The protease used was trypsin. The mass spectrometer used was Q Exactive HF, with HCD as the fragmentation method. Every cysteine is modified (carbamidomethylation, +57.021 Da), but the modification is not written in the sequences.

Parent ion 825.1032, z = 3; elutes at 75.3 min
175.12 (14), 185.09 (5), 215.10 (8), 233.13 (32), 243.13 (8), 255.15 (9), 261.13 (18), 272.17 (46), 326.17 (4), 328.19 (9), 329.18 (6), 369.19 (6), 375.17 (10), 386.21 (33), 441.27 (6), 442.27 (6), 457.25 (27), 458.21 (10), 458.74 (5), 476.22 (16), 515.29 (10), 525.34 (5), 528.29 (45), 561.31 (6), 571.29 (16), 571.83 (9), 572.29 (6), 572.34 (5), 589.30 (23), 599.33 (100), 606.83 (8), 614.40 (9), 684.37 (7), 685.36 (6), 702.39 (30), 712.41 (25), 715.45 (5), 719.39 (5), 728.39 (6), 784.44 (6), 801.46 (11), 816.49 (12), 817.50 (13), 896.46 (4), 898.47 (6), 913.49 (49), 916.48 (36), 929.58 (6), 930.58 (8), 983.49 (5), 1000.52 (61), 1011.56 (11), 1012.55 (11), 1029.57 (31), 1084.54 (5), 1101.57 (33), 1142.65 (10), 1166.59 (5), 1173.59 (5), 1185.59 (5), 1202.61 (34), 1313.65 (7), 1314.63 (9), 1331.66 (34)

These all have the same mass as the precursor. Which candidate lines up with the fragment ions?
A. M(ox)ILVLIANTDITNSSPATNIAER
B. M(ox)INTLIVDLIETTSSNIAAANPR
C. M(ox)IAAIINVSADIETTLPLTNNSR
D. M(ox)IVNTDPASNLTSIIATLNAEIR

Choose B, M(ox)INTLIVDLIETTSSNIAAANPR. The counts of b and y ions that match are 2 for A, 21 for B, 2 for C and 3 for D.

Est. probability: 0.99
Assigned peaks: y1+ (175.12); int(VD) (215.10); a2+ (233.13); int(IE) (243.13); y2-NH3+ (255.15); b2+ (261.13); y2+ (272.17); int(IVD) (328.19); int(INT) (329.18); y3-NH3+ (369.19); b3+ (375.17); y3+ (386.21); int(LIVD) (441.27); int(INTL) (442.27); y4+ (457.25); b4-H2O+ (458.21); b4+ (476.22); y5+ (528.29); a5+ (561.31); b5-H2O+ (571.29); b5+ (589.30); y6+ (599.33); b6-H2O+ (684.37); b6-NH3+ (685.36); b6+ (702.39); y7+ (712.41); b7+ (801.46); y9-NH3+ (896.46); b8-H2O+ (898.47); y9+ (913.49); b8+ (916.48); y10-NH3+ (983.49); y10+ (1000.52); b9-H2O+ (1011.56); b9-NH3+ (1012.55); b9+ (1029.57); y11-NH3+ (1084.54); y11+ (1101.57); b10+ (1142.65); y12-NH3+ (1185.59); y12+ (1202.61); y13-H2O+ (1313.65); y13-NH3+ (1314.63); y13+ (1331.66)